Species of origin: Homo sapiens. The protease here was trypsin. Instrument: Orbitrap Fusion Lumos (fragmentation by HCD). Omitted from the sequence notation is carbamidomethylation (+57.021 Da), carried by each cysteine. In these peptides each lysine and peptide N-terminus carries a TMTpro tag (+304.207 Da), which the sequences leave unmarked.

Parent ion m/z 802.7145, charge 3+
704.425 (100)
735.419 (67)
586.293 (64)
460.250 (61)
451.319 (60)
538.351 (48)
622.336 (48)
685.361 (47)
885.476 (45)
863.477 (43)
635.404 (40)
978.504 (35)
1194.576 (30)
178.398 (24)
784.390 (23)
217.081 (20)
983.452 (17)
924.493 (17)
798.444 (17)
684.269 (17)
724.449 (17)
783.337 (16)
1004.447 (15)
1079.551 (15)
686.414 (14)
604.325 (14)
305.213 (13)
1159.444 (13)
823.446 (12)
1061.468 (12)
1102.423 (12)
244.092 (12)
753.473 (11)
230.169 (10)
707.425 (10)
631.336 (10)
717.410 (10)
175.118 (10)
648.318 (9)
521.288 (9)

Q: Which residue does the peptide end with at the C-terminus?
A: Arginine, symbol R.

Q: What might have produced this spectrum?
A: SETIQDTDTQSLVGS[+79.9663]PSTR (98%)

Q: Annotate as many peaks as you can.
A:
175.118: y1
217.081: internal DT
244.092: internal QD
305.213: cleaved tag
460.250: y4
521.288: b2
586.293: y6-H3PO4
604.325: b3-H2O
622.336: b3
684.269: y6
685.361: y7-H3PO4
707.425: a4
717.410: b4-H2O
735.419: b4
783.337: y7
798.444: y8-H3PO4
863.477: b5
885.476: y9-H3PO4
978.504: b6
983.452: y9
1079.551: b7
1194.576: b8

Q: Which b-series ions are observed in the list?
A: b2, b3, b4, b5, b6, b7 and b8.

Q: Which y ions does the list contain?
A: y1, y4, y6, y7 and y9.